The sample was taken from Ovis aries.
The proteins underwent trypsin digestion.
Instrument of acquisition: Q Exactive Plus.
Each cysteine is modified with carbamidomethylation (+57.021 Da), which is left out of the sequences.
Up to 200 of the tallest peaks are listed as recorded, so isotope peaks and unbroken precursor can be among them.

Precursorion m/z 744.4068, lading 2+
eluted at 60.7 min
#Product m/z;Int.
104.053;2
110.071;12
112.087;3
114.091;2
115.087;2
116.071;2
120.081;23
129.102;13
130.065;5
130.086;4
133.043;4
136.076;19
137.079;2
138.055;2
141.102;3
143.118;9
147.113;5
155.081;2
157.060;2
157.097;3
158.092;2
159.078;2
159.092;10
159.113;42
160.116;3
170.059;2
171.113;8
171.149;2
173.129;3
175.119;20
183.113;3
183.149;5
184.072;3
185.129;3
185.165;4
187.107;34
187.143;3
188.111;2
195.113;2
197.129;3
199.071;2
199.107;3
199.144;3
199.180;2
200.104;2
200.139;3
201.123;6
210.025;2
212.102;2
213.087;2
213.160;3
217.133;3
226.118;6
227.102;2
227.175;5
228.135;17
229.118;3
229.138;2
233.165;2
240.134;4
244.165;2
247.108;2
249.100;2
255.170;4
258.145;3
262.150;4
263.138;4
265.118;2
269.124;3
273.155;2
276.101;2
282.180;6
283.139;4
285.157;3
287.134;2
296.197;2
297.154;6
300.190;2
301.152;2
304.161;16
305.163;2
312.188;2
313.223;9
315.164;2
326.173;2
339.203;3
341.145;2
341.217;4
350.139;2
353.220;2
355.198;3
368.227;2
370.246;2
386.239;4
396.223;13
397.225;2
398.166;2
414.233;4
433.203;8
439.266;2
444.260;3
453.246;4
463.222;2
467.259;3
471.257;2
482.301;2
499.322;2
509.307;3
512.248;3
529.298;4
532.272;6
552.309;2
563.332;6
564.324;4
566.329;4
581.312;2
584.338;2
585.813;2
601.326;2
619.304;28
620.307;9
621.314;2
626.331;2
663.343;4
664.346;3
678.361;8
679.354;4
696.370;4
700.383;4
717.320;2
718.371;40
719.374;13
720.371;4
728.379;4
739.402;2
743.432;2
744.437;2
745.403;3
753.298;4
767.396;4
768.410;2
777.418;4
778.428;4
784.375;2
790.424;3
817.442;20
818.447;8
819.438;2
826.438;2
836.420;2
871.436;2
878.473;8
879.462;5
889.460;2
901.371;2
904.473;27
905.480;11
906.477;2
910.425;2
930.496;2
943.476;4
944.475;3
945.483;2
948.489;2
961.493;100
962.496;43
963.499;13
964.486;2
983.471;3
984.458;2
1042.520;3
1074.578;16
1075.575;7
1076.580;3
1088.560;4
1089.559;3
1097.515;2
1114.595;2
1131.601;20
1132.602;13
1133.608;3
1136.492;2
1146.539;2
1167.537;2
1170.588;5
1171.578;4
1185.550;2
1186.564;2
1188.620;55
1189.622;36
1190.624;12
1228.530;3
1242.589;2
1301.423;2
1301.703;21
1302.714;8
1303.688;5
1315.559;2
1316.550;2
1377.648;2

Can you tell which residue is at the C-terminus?
Arginine, symbol R.

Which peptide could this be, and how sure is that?
SVLGGLGSVVSVEER
How sure: near certain, 99%
Close rivals: none close

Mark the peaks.
112.087 is imm(R-NH3) | 143.118 is int(LG-CO) | 158.092 is y1-NH3 | 159.113 is a2 | 160.116 is a2 M+1 | 171.113 is int(LG) | 171.149 is int(VV-CO) | 175.119 is y1 | 185.165 is int(VL-CO) | 187.107 is b2 | 188.111 is b2 M+1 | 199.144 is int(VV) | 201.123 is int(VE-CO) | 213.160 is int(VL) | 228.135 is int(LGG) | 229.118 is int(VE) | 229.138 is int(LGG) M+1 | 240.134 is int(LGS-H2O) | 258.145 is int(LGS) | 282.180 is b3-H2O | 285.157 is int(GGLG) | 287.134 is y2-NH3 | 300.190 is b3 | 304.161 is y2 | 305.163 is y2 M+1 | 315.164 is int(GLGS) | 339.203 is b4-H2O | 341.217 is int(LGGL) | 386.239 is a5 | 396.223 is b5-H2O | 397.225 is b5-H2O M+1 | 414.233 is b5 | 433.203 is y3 | 509.307 is b6-H2O | 532.272 is y4 | 566.329 is b7-H2O | 584.338 is b7 | 585.813 is y12-H2O^2 | 619.304 is y5 | 620.307 is y5 M+1 | 621.314 is y5 M+2 | 718.371 is y6 | 719.374 is y6 M+1 | 720.371 is y6 M+2 | 817.442 is y7 | 818.447 is y7 M+1 | 904.473 is y8 | 905.480 is y8 M+1 | 906.477 is y8 M+2 | 943.476 is y9-H2O | 944.475 is y9-H2O M+1 | 945.483 is y9-H2O M+2 | 961.493 is y9 | 962.496 is y9 M+1 | 963.499 is y9 M+2 | 1074.578 is y10 | 1075.575 is y10 M+1 | 1076.580 is y10 M+2 | 1131.601 is y11 | 1132.602 is y11 M+1 | 1133.608 is y11 M+2 | 1188.620 is y12 | 1189.622 is y12 M+1 | 1190.624 is y12 M+2 | 1301.703 is y13 | 1302.714 is y13 M+1

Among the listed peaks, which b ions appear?
b2, b3, b5 and b7.

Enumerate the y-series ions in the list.
y1, y2, y3, y4, y5, y6, y7, y8, y9, y10, y11, y12 and y13.

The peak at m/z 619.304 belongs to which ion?
What appears at m/z 619.304 is y5, namely the last 5 residues (SVEER), charge 1+.

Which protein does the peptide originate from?
Uncharacterized protein (LOC101117846, A0AC11CUK2), residues 984 to 998 (other genes whose proteins hold it: 2).